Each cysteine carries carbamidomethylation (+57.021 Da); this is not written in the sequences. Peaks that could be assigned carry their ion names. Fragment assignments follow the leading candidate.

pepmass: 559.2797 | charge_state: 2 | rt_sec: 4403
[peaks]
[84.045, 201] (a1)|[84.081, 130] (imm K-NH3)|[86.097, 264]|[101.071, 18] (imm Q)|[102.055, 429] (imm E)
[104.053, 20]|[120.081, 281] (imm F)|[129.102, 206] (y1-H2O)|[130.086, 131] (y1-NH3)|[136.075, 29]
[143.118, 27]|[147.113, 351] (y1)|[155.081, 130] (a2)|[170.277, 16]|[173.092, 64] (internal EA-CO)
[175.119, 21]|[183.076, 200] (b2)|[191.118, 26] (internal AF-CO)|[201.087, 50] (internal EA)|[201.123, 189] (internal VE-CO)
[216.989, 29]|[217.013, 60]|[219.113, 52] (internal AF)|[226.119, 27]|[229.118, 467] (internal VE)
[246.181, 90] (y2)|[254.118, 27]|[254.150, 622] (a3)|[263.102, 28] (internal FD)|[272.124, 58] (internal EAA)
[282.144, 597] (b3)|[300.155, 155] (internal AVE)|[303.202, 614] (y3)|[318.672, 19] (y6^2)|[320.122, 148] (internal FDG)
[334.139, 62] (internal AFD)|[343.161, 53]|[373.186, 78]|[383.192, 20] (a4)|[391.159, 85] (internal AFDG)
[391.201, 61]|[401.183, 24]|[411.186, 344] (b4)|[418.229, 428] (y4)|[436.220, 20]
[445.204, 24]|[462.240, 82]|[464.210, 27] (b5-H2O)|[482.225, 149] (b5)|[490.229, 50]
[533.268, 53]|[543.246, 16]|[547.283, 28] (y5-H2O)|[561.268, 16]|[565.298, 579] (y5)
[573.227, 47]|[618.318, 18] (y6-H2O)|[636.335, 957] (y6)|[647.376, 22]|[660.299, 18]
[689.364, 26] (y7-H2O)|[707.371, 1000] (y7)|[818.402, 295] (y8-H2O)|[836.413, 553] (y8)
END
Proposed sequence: [Gln->pyro-Glu]-QAVEAAFDGVK - confident, 99%
Elemental formula: C50H76N12O17; Explained intensity: 90%; Bond coverage: 9 of 10; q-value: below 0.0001; Source protein: Large ribosomal subunit protein uL23 (rplW, A0AAX1K133); Residues: 40-50; Taxon: Streptococcus mutans; Observed mass: 1116.545 Da

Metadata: Species: Streptococcus mutans serotype C. Recorded for this sample: material: cytoplasmic membrane; medium: Terleckyj defined medium; genotype: sfp deletion. Proteolytic enzyme: trypsin. MS/MS acquired on Q Exactive HF.